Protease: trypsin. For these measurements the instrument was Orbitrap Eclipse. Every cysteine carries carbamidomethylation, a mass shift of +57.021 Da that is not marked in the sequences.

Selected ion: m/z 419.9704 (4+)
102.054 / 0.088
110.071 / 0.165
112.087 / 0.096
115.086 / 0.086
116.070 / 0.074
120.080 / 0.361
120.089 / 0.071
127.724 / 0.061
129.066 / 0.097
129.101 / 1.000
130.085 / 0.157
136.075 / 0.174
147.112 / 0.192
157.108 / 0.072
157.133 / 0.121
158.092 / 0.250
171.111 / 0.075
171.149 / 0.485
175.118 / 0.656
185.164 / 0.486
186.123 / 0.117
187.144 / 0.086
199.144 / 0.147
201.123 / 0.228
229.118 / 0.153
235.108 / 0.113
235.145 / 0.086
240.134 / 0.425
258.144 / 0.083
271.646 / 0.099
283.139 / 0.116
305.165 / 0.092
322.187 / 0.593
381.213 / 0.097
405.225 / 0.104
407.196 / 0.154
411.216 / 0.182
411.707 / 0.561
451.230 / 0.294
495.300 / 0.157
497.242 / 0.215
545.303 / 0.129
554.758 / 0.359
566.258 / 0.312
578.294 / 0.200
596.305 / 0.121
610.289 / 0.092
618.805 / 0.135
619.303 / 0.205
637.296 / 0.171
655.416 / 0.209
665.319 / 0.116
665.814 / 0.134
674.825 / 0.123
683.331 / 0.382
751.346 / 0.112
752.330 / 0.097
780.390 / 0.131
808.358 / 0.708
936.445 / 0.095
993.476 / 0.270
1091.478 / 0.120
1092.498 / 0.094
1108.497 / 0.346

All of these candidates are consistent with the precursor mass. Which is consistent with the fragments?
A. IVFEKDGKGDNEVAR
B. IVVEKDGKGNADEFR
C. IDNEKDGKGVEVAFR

Candidate B. Matched b and y ions: 1 for A, 14 for B and 3 for C.

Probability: 0.99
Matched peaks:
808.36  y7
175.12  y1
322.19  y2
185.16  a2
171.15  internal-VV-CO
240.13  internal-EK-H2O
683.33  y12^2
120.08  imm F
554.76  y10^2
1108.50  y10
566.26  y4
451.23  y3
993.48  y9
158.09  y1-NH3
201.12  internal-VE-CO
497.24  y9^2
619.30  y11^2 M+1
637.30  y5
229.12  internal-VE
199.14  internal-VV
618.81  y11^2
1091.48  y10-NH3
186.12  internal-GK
751.35  y6
112.09  imm R-NH3
936.45  y8
610.29  y11-NH3^2
305.17  y2-NH3
102.05  imm E
258.14  internal-EK
157.11  y1-H2O